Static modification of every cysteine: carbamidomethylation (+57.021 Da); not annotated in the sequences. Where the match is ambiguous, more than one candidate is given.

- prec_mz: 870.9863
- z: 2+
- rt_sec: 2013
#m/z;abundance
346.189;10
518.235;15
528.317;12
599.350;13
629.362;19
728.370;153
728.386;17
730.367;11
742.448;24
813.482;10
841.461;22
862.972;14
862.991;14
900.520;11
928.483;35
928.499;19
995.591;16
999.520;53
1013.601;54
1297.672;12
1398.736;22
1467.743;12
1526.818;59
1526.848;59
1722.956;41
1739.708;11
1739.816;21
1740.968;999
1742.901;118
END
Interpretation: TIKTGQLASIPIGDNGR
Est. probability: 99%
Modifications: none; Formula: C74H129N23O25; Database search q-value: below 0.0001; Residues whose order the peaks leave open: T1-I2, G5-Q6, P11-I12, G13-D14, N15-R17
Fragment matches: {"p": 1740.968, "y_7": 728.370, "y_15": 1526.818, "b_10": 1013.601, "y_10": 999.520, "y_9": 928.483, "b_7": 742.448, "y_14": 1398.736, "y_8": 841.461, "b_6": 629.362, "b_10-H2O": 995.591, "y_5": 518.235, "y_13": 1297.672, "b_9": 900.520, "b_8": 813.482, "y_3": 346.189}

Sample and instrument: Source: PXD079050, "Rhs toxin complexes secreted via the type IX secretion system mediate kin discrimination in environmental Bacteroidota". The sample comes from Chryseobacterium nematophagum. Peptides were generated by digestion with trypsin. MS used: timsTOF HT.